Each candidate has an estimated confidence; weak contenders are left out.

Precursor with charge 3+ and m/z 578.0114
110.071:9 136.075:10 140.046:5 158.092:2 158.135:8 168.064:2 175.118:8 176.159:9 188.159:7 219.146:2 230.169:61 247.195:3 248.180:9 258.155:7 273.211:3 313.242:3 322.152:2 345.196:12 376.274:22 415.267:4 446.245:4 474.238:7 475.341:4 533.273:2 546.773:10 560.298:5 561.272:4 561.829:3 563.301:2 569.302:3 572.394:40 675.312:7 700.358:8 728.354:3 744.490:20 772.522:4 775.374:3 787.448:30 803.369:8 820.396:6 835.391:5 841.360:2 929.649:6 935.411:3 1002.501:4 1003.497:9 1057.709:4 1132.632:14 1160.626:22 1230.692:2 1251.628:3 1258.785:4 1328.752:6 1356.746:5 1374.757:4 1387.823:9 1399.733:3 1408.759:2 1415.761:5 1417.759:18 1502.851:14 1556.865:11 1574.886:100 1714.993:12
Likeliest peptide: [TMT6plex]-DESNQK[TMT6plex]PVK[TMT6plex] (0.99)
Mods: a TMT 6/10/11-plex tag on the N-terminus, a TMT 6/10/11-plex tag on K6 and a TMT 6/10/11-plex tag on K9
Elemental formula: C67[13C]12H133N16[15N]3O23
Theoretical neutral mass: 1731.0135 Da
Bond coverage: 8 of 8
Source protein: Cilia and flagella associated protein 94 (NEMVEDRAFT_v1g98950, A7RZG1)
Taxon: Nematostella vectensis
Neutral mass: 1731.012 Da
Peak assignments: {"y1": 376.274, "y2": 475.341, "y3": 572.394, "y4": 929.649, "y5": 1057.709, "y7": 1258.785, "y8": 1387.823, "b1": 345.196, "b2": 474.238, "b3": 561.272, "b4": 675.312, "b5": 803.369, "b6": 1160.626, "b8": 1356.746, "a2": 446.245, "a3": 533.273, "a5": 775.374, "a6": 1132.632, "a8": 1328.752, "cleaved tag": 230.169}

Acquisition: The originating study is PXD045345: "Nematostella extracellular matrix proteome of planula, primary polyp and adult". The sample under study is from Nematostella vectensis. Digest: trypsin. MS instrument: Q Exactive.